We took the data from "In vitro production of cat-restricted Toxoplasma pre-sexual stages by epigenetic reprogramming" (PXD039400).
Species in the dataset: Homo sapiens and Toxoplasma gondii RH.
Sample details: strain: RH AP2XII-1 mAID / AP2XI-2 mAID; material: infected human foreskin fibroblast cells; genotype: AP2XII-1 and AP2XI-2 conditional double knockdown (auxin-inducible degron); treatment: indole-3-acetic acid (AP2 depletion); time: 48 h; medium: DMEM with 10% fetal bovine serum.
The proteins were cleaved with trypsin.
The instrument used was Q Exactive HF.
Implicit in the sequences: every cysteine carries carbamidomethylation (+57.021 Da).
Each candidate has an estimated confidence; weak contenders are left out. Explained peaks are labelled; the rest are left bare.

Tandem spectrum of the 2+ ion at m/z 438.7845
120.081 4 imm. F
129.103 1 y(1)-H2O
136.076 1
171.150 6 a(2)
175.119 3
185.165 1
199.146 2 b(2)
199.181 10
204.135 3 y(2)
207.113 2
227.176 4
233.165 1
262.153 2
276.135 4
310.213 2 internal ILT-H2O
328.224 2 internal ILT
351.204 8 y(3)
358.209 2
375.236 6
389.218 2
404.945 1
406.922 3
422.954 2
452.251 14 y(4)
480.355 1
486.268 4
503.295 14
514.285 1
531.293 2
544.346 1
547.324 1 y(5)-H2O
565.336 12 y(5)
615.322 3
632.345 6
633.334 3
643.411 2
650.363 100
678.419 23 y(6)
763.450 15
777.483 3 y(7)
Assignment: VVILTFGK (99%)
Mods: none | Share of listed intensity explained: 30% | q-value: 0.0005 | Taxon: Toxoplasma gondii | Neutral mass: 875.554 Da | Residues the ladder does not order: G7-K8